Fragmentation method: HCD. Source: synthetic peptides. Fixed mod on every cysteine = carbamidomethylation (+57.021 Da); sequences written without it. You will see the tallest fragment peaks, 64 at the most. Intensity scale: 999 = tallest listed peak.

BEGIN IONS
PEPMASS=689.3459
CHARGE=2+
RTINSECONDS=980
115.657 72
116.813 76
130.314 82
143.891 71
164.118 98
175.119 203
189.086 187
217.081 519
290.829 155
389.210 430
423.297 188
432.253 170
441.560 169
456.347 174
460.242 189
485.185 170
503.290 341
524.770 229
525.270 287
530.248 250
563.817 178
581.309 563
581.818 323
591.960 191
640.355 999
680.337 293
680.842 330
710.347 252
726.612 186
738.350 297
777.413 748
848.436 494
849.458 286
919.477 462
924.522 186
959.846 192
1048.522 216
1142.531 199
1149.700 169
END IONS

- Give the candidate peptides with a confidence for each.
  SELEAAHHASAVR (99%)

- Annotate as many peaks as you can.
  y1+ = 175.119, a2+ = 189.086, b2+ = 217.081, y7++ = 389.210, y4+ = 432.253, y9++ = 460.242, y5+ = 503.290, y10++ = 524.770, y10++ isotope = 525.270, b5+ = 530.248, y11++ = 581.309, y6+ = 640.355, parent-H2O++ = 680.337, parent-NH3++ = 680.842, a7+ = 710.347, b7+ = 738.350, y7+ = 777.413, y8+ = 848.436, y9+ = 919.477, y10+ = 1048.522

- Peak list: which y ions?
  y1, y4, y5, y6, y7, y8, y9, y10 and y11.

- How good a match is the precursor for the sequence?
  -1.8 ppm, based on a calculated m/z of 689.3471.

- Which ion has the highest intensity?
  m/z 640.355 represents y6+, namely the last 6 residues (HASAVR), charge 1+.

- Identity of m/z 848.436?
  What appears at m/z 848.436 is y8+, namely the last 8 residues (AHHASAVR), charge 1+.